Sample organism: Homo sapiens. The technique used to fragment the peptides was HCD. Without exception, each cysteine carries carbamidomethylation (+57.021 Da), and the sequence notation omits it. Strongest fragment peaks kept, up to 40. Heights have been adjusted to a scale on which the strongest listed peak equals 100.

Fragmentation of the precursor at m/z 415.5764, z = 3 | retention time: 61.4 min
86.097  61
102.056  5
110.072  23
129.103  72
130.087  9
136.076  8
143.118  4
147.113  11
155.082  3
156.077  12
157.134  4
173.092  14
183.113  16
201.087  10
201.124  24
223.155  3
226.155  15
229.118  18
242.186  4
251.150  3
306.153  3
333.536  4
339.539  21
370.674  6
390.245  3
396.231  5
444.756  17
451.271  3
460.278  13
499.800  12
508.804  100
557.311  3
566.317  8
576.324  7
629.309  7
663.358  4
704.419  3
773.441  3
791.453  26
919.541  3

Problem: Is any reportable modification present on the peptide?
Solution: No modification to report.

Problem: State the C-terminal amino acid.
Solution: Lysine (K).

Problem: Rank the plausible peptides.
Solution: LDPKSKWRSK
Conf.: 0.99

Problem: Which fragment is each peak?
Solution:
508.804	y8(2+)
129.103	y1-H2O
86.097	imm. L/I
791.453	y6
201.124	a2
339.539	y8(3+)
229.118	b2
226.155	PK internal
460.278	y7(2+)
499.800	y8-H2O(2+)
147.113	y1
130.087	y1-NH3
566.317	y9(2+)
576.324	y4
396.231	y6(2+)
704.419	y5
557.311	y9-H2O(2+)
773.441	y6-H2O
451.271	y7-H2O(2+)
390.245	y3
919.541	y7